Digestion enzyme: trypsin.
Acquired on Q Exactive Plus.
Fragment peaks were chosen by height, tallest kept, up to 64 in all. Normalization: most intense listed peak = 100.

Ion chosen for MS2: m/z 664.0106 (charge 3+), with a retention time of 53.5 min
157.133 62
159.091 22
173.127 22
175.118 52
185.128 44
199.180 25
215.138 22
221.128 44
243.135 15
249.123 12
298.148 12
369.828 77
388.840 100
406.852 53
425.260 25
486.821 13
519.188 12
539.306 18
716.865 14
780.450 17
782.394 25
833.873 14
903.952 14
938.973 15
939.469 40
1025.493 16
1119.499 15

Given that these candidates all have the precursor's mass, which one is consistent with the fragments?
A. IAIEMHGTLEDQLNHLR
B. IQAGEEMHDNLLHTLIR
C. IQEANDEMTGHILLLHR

Result: A, IAIEMHGTLEDQLNHLR. b and y ions matched: 8 for A, 2 for B and 3 for C.

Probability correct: 0.99
Ion assignments: a2+ 157.133 | y1+ 175.118 | b2+ 185.128 | y3+ 425.260 | y4+ 539.306 | y12++ 716.865 | y6+ 780.450 | y13++ 782.394 | y16++ 938.973